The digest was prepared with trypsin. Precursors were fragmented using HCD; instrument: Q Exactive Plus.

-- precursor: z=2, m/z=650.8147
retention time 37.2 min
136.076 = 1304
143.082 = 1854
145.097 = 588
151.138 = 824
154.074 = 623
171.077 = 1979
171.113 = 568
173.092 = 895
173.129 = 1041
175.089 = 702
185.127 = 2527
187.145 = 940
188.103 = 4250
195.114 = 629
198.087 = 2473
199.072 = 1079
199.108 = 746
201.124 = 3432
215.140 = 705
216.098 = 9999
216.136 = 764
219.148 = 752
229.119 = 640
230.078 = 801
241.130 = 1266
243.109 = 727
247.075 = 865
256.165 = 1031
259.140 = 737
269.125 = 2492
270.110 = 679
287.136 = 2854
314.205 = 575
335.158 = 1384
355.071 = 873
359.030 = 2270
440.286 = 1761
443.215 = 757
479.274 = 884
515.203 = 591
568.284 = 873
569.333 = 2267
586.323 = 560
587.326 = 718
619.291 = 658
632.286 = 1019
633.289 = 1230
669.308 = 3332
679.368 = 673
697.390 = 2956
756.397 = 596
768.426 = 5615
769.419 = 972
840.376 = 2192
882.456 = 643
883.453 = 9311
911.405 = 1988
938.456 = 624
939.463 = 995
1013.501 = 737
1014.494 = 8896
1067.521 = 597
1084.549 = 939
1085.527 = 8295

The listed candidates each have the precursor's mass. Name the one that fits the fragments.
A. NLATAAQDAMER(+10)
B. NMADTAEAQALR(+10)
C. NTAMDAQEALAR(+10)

Answer: C (NTAMDAQEALAR(+10)). How many b and y ions match? 1 for A, 3 for B and 11 for C.

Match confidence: 99%
What each peak is: 185.127 (y1) | 256.165 (y2) | 440.286 (y4) | 569.333 (y5) | 697.390 (y6) | 768.426 (y7) | 883.453 (y8) | 1014.494 (y9) | 1085.527 (y10) | 216.098 (b2) | 287.136 (b3) | 1067.521 (y10-H2O) | 198.087 (b2-H2O) | 199.072 (b2-NH3) | 269.125 (b3-H2O) | 270.110 (b3-NH3) | 188.103 (a2) | 259.140 (a3) | 145.097 (int TA-CO) | 173.092 (int TA) | 247.075 (int MD)